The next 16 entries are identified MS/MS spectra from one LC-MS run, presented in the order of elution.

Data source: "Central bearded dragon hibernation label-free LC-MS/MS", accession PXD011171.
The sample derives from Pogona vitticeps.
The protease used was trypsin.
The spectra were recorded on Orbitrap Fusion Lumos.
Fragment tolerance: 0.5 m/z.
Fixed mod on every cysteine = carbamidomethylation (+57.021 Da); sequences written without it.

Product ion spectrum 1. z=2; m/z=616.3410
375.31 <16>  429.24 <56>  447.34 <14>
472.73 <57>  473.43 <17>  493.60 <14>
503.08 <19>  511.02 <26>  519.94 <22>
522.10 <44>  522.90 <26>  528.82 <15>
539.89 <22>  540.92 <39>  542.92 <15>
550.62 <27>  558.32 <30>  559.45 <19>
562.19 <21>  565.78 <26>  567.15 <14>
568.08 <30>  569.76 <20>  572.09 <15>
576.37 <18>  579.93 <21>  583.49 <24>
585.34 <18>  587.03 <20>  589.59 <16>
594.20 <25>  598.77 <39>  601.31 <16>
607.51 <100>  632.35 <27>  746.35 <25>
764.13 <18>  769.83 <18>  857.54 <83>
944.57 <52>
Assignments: 375.31: b4+, 447.34: y4+, 472.73: y9++, 558.32: y5-NH3+, 607.51: prec-H2O++, 632.35: y6+, 857.54: y8+, 944.57: y9+
Call: TSVSPKGKANSR
How sure: almost certain, 99%
Calculated mass: 1230.6680 Da | Bonds covered: 4 of 11 | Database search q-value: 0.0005 | Stretches of unproven order: T1-V3, P5-K6, G7-K8, A9-R12

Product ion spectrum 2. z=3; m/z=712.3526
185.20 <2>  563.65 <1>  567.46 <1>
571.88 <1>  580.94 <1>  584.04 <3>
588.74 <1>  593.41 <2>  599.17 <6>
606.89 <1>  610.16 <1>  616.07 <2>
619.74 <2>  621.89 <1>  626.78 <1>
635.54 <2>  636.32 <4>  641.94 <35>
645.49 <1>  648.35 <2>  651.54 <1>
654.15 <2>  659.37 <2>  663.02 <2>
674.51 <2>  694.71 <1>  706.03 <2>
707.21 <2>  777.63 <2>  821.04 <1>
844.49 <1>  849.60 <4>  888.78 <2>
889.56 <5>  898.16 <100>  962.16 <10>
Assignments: 599.17: y19+++, 641.94: y20+++, 849.60: y18++, 898.16: y19++, 962.16: y20++
Call: LVKPGSSSSGSRSSHSGSSSTR
How sure: highly likely, 90%
Calculated mass: 2134.0363 Da | Bonds covered: 3 of 21 | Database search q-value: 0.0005 | Stretches of unproven order: L1-V2, G5-R22

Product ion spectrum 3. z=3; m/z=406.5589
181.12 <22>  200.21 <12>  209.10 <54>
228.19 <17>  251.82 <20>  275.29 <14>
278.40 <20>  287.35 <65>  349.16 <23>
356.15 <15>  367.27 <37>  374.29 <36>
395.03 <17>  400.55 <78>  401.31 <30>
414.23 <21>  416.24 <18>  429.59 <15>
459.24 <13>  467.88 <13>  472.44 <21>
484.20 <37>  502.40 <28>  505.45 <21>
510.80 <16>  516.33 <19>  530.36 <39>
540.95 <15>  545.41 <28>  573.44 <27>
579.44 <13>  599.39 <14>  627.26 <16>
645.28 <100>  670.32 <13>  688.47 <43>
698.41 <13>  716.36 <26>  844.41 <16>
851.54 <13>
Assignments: 181.12: a2+, 209.10: b2+, 251.82: y4++, 275.29: y2+, 287.35: y5++, 349.16: b4-H2O+, 367.27: b4+, 374.29: y3+, 400.55: prec-H2O+++, 472.44: b9++, 502.40: y4+, 505.45: y9++, 530.36: b5+, 540.95: y10++, 573.44: y5+, 627.26: b6-H2O+, 645.28: b6+, 688.47: y6+, 716.36: b7+, 844.41: b8+, 851.54: y7+
Call: HAGTYDAKVKK
How sure: almost certain, 99%
Calculated mass: 1216.6564 Da | Bonds covered: 8 of 10 | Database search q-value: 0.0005 | Stretches of unproven order: G3-T4

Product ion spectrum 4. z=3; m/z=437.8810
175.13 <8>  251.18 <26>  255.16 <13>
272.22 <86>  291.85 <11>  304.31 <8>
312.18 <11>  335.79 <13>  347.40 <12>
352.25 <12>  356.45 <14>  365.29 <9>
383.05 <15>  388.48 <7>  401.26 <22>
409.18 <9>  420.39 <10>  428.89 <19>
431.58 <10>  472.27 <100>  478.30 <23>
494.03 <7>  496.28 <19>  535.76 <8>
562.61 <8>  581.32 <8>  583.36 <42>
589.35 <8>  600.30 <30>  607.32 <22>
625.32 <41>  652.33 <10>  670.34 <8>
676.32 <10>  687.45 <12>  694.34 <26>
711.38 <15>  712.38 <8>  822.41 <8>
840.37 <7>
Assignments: 175.13: y1+, 251.18: b2+, 255.16: y2-NH3+, 272.22: y2+, 304.31: b6-H2O++, 352.25: b3+, 401.26: y3+, 409.18: b4+ or y7++, 472.27: y4+, 478.30: b5-H2O+, 496.28: b5+, 583.36: y5-NH3+, 600.30: y5+, 607.32: b6-H2O+, 625.32: b6+, 670.34: y6-NH3+, 687.45: y6+, 694.34: b7-H2O+, 712.38: b7+, 822.41: b8-H2O+, 840.37: b8+
Call: LHTGSESQAEPR
How sure: almost certain, 99%
Calculated mass: 1310.6215 Da | Bonds covered: 9 of 11 | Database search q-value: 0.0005 | Stretches of unproven order: L1-H2, G4-S5

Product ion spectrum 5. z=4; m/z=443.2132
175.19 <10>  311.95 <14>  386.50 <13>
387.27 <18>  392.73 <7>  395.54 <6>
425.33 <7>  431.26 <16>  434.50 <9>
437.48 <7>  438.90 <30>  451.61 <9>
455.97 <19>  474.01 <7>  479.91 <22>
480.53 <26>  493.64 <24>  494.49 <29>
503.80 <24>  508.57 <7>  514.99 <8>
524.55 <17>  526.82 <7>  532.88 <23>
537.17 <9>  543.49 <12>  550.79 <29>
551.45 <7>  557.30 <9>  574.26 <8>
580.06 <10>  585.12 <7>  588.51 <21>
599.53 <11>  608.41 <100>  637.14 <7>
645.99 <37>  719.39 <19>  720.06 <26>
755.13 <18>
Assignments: 175.19: y1+ or b2+, 392.73: y9+++, 438.90: prec-H2O++++, 455.97: y7++, 503.80: y12+++, 524.55: y8++, 532.88: y13+++ or b14+++, 588.51: y9++, 645.99: y10++, 719.39: y11++, 755.13: y12++
Call: SSSAFDQHHELARER
How sure: almost certain, 99%
Calculated mass: 1768.8241 Da | Bonds covered: 6 of 14 | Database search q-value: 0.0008 | Stretches of unproven order: H9-R15

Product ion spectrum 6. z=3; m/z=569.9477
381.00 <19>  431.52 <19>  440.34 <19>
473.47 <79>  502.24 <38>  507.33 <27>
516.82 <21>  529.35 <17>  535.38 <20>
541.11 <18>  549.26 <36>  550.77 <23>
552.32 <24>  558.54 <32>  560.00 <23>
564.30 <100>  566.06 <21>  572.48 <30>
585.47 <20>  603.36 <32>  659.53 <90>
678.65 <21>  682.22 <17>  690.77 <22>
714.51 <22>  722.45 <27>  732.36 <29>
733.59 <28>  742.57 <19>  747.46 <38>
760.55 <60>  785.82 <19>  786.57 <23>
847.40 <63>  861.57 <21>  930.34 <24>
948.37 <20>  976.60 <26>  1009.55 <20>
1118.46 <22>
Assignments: 381.00: y7++, 431.52: y8++, 440.34: b4+, 473.47: y4+, 560.00: b10-H2O++, 564.30: prec-H2O+++, 572.48: y5+, 603.36: b5+, 659.53: y6+, 678.65: y12++, 732.36: b6+, 742.57: y13++ or y7-H2O+, 760.55: y7+, 785.82: y14++, 847.40: b7+, 861.57: y8+, 948.37: b8+, 976.60: y9+
Call: HSQSYEDTTSVGLKR
How sure: almost certain, 99%
Calculated mass: 1706.8224 Da | Bonds covered: 10 of 14 | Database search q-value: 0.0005 | Stretches of unproven order: S2-Q3, G12-R15

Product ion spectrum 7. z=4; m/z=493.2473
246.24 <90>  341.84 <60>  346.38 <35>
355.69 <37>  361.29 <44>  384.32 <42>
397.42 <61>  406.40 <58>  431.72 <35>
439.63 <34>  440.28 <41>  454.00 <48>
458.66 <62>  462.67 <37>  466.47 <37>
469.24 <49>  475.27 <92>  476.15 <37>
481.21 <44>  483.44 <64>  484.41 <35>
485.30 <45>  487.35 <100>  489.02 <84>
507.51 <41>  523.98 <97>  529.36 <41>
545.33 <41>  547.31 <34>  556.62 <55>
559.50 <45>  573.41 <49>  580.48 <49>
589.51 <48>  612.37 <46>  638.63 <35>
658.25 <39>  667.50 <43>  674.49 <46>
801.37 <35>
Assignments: 246.24: y2+, 361.29: y3+, 406.40: b7++, 475.27: y4+, 476.15: y4+ isotope, 489.02: prec-H2O++++, 523.98: y9++, 573.41: b5+, 580.48: y10++, 612.37: y5+
Call: AIRMTHTLPSSYHNDAR
How sure: almost certain, 99%
Calculated mass: 1968.9588 Da | Bonds covered: 7 of 16 | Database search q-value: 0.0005 | Stretches of unproven order: A1-T5, H6-T7, P9-Y12, A16-R17

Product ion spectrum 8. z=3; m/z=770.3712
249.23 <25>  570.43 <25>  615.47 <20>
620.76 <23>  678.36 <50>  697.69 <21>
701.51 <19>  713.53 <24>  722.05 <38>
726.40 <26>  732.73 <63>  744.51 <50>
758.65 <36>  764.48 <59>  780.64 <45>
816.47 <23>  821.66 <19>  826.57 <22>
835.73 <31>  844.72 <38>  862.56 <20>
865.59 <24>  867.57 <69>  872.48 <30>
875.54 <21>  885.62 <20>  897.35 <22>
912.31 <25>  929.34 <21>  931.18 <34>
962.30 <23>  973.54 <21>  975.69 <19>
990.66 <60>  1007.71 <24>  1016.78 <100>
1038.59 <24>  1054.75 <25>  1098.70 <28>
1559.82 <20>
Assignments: 570.43: y5+, 722.05: b15++, 732.73: y22+++, 764.48: prec-H2O+++, 821.66: y16++, 867.57: y8+, 962.30: y19++, 975.69: b20++, 990.66: y20++, 1054.75: y21++
Call: NSQGGHSRNSSGGSEPSLPNLAR
How sure: highly likely, 90%
Calculated mass: 2308.0904 Da | Bonds covered: 8 of 22 | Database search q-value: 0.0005 | Stretches of unproven order: G5-S7, R8-E15, P16-L18, P19-N20, L21-R23

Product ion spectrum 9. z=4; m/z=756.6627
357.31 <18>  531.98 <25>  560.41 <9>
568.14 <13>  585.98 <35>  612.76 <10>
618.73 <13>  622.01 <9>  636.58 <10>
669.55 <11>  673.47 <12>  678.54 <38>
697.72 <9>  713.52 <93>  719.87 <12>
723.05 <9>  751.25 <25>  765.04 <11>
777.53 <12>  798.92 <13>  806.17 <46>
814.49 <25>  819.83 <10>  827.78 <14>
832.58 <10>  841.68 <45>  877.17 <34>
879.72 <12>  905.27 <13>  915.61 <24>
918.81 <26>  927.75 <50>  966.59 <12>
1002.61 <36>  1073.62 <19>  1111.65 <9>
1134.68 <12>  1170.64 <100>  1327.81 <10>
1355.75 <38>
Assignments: 357.31: y7++, 585.98: y12++, 618.73: b19+++, 622.01: b12++, 636.58: y13++, 678.54: b13++, 713.52: y7+, 777.53: b15++ or y17-H2O++, 806.17: b16++, 814.49: y8+, 832.58: b17-H2O++, 841.68: b17++, 877.17: b18++, 915.61: y9+, 927.75: b19++, 1002.61: y10+, 1073.62: y11+, 1170.64: y12+, 1327.81: a13+, 1355.75: b13+
Call: MIQTKRPASTAGLPTGAATPASTTPGVATIR
How sure: highly likely, 90%
Calculated mass: 3022.6234 Da | Bonds covered: 11 of 30 | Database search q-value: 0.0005 | Stretches of unproven order: M1-G12, P14-G16, P25-R31

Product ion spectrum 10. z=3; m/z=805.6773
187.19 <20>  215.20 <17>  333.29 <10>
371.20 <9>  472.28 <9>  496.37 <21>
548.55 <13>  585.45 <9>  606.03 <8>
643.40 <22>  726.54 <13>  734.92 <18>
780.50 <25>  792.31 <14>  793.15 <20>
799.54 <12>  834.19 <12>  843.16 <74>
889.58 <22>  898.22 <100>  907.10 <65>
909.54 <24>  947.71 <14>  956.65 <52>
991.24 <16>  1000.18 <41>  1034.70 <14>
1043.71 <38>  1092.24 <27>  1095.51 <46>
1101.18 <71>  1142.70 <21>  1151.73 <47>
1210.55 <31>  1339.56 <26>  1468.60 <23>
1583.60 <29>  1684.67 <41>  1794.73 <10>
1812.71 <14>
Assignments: 187.19: a2+, 215.20: b2+, 333.29: y3+, 496.37: y4+, 548.55: y9++, 606.03: y10++, 643.40: y5+, 734.92: y12++, 780.50: y6+, 792.31: y13++, 843.16: y14++, 907.10: y15++, 909.54: y7+, 956.65: y16++, 1000.18: y17++, 1034.70: y18-H2O++, 1043.71: y18++, 1095.51: y9+, 1101.18: y19++, 1142.70: y20-H2O++, 1151.73: y20++, 1210.55: y10+, 1339.56: y11+, 1468.60: y12+, 1583.60: y13+, 1684.67: y14+, 1794.73: y15-H2O+, 1812.71: y15+
Call: ITDSSVQTDEEDGEEHFYASR
How sure: almost certain, 99%
Calculated mass: 2414.0146 Da | Bonds covered: 17 of 20 | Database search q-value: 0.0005 | Stretches of unproven order: G13-E14, A19-R21

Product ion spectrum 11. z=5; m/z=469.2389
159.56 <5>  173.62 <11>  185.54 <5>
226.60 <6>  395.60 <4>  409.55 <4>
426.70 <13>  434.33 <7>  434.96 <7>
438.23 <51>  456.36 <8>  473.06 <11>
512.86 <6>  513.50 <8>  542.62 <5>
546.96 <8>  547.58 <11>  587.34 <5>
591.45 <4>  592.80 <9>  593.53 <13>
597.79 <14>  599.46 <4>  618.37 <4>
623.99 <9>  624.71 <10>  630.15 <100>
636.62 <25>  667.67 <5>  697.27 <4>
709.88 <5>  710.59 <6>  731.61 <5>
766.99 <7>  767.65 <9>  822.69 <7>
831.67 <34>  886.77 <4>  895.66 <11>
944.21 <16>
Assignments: 438.23: b5-H2O+, 456.36: b5+ or y7++, 512.86: y8++, 592.80: y9++, 623.99: y15-H2O+++ or y15-NH3+++, 636.62: y10++, 709.88: y11++, 831.67: y13++, 895.66: y14++, 944.21: y15++
Call: SAPSIPKENFSCLTRLDHNR
How sure: almost certain, 99%
Calculated mass: 2341.1597 Da | Bonds covered: 7 of 19 | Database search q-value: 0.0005 | Stretches of unproven order: S1-I5, E8-N9, L13-R20

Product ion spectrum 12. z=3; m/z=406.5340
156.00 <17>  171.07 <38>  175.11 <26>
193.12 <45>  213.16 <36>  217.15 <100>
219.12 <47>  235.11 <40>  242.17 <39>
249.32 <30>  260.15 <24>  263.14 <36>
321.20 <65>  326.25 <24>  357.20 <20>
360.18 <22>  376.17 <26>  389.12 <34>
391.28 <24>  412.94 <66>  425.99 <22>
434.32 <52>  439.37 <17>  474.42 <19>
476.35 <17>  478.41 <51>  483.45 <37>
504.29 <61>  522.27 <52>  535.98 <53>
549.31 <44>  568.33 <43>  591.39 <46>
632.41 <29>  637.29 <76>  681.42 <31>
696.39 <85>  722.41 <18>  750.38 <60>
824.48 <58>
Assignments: 175.11: y2-H2O+, 193.12: y2+, 235.11: a2+, 263.14: b2+, 321.20: y3+, 326.25: b5-H2O++, 376.17: b3-H2O+, 412.94: y7++, 434.32: y4+, 478.41: y8++, 504.29: b4-H2O+ or b8-H2O++, 522.27: b4+, 535.98: y9++, 549.31: y5+, 696.39: y6+, 824.48: y7+
Call: FDMKFDIKSS
How sure: almost certain, 99%
Calculated mass: 1216.5798 Da | Bonds covered: 8 of 9 | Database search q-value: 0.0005 | Stretches of unproven order: none

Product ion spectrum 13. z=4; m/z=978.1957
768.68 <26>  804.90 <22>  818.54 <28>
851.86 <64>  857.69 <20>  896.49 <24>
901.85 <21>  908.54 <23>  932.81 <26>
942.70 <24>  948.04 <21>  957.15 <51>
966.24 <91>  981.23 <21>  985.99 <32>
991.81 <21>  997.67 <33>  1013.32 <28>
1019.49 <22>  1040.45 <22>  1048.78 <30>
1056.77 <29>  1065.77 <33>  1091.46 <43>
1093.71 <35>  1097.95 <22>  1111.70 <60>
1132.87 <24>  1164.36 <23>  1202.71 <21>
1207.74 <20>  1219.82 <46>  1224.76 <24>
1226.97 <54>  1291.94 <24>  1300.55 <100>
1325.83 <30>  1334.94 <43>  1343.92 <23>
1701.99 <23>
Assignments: 896.49: y8+, 901.85: b15++, 942.70: y17++, 997.67: y9+, 1065.77: b9+, 1093.71: y10-H2O+, 1111.70: y10+, 1164.36: b20++, 1202.71: b10+, 1207.74: y11-NH3+, 1219.82: b21-H2O++, 1224.76: y11+, 1325.83: y12+, 1334.94: b23-H2O++, 1343.92: b23++
Call: AYRGYPPMEHMFSFSQPSVNEETINTQFSSQGSR
How sure: highly likely, 90%
Calculated mass: 3908.7523 Da | Bonds covered: 10 of 33 | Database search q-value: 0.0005 | Stretches of unproven order: A1-E9, M11-S15, Q16-P17, S18-N20, Q27-R34

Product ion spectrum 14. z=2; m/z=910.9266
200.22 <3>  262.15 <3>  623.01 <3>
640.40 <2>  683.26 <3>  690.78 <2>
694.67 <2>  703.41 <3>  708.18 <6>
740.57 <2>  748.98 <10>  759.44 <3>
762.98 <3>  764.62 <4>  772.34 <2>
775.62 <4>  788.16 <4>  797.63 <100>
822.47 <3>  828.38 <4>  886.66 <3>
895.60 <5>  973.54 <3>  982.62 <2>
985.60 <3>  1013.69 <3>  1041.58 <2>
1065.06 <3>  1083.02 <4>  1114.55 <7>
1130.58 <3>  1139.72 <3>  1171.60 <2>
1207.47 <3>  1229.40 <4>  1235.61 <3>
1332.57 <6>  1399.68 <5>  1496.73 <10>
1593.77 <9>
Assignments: 200.22: a2+, 262.15: y2+, 748.98: y13++, 797.63: y14++, 822.47: y7+, 982.62: b9-NH3+, 985.60: y8+, 1114.55: y9+, 1399.68: y12+, 1496.73: y13+, 1593.77: y14+
Call: NIPPGLDEYNPFSDSR
How sure: almost certain, 99%
Calculated mass: 1819.8377 Da | Bonds covered: 7 of 15 | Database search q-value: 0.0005 | Stretches of unproven order: N1-I2, G5-D7, N10-D14, S15-R16

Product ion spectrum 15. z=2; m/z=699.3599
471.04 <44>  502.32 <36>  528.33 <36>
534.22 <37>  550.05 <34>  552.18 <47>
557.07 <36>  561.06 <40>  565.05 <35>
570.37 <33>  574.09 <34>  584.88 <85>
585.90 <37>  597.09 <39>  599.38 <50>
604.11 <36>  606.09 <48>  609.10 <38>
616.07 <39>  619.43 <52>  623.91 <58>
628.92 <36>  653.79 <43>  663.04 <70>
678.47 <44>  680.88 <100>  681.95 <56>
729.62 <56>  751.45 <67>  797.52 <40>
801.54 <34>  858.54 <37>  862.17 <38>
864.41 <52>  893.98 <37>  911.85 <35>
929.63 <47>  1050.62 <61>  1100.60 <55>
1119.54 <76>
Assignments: 534.22: b4+, 599.38: y9++, 751.45: y6+, 864.41: y7+, 1050.62: y8+, 1119.54: b9+
Call: SLM[+15.9949]WINKETFL
How sure: almost certain, 99%
Calculated mass: 1396.7061 Da | Bonds covered: 5 of 10 | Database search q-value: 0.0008 | Stretches of unproven order: S1-L2, N6-T9, F10-L11

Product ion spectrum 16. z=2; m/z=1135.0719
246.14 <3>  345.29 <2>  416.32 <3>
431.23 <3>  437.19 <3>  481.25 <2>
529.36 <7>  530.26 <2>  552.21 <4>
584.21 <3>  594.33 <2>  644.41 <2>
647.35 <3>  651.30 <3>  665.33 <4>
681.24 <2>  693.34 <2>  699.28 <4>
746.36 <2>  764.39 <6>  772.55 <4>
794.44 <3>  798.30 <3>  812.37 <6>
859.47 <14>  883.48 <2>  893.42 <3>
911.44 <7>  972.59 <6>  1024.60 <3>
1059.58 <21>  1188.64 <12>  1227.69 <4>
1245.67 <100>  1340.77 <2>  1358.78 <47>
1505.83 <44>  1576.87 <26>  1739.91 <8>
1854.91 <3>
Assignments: 246.14: y2+, 345.29: y3+, 416.32: y4+, 529.36: y5+, 644.41: y6+, 665.33: a6+, 693.34: b6+, 746.36: b7-H2O+, 764.39: b7+, 772.55: y7+, 859.47: y8+, 883.48: a8+, 893.42: b8-H2O+, 911.44: b8+, 972.59: y9+, 1024.60: b9+, 1059.58: y10+, 1188.64: y11+, 1227.69: y12-H2O+, 1245.67: y12+, 1340.77: y13-H2O+, 1358.78: y13+, 1505.83: y14+, 1576.87: y15+, 1739.91: y16+, 1854.91: y17+
Call: VLDSDYAFIGESISQDLAVAR
How sure: almost certain, 99%
Calculated mass: 2268.1274 Da | Bonds covered: 16 of 20 | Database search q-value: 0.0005 | Stretches of unproven order: V1-S4, A20-R21